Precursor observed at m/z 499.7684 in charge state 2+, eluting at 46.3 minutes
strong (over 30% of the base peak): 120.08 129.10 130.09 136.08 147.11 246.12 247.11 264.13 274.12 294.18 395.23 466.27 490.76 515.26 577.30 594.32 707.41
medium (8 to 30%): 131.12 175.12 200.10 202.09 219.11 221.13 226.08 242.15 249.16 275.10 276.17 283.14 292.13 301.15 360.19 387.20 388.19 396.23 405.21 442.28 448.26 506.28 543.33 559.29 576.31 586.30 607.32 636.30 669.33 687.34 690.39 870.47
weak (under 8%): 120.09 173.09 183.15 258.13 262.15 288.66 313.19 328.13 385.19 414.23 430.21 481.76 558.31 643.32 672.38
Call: QYIQATFK
Match confidence: 0.99
Close rivals: none
Chemical formula: C47H71N11O13; Mass error: -1.0 ppm; Matched intensity: 71%; Bond coverage: 7 of 7; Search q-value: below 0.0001; From protein: DL-methionine transporter subunit periplasmic-binding component of ABC superfamily (metQ, Q1LQF4); Residues: 250-257; Observed mass: 997.522 Da
Peak identities: 120.08 (immonium F); 147.11 (y1); 129.10 (y1-H2O); 577.30 (y5-NH3); 294.18 (y2); 466.27 (y4); 136.08 (immonium Y); 707.41 (y6); 594.32 (y5); 490.76 (precursor-H2O²⁺); 130.09 (y1-NH3); 264.13 (a2); 274.12 (b2-H2O); 395.23 (y3); 515.26 (b4-H2O); 586.30 (b5-H2O); 242.15 (int(IQ)); 576.31 (y5-H2O); 387.20 (b3-H2O); 283.14 (int(QAT-H2O)); 200.10 (int(QA)); 301.15 (int(QAT)); 405.21 (b3); 388.19 (b3-NH3); 292.13 (b2); 276.17 (y2-H2O); 275.10 (b2-NH3); 870.47 (y7); 313.19 (int(IQA)); 173.09 (int(AT)); 288.66 (y5-H2O²⁺); 414.23 (int(IQAT))

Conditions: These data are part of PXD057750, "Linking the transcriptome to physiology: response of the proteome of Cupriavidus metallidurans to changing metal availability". Sample organism: Cupriavidus metallidurans CH34. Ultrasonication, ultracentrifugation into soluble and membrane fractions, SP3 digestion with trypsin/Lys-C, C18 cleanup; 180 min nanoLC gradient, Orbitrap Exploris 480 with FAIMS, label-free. Sample details: medium: Tris-buffered mineral salt medium with sodium gluconate. Digestion of the proteins employed trypsin. Acquisition: HCD on Orbitrap Exploris 480.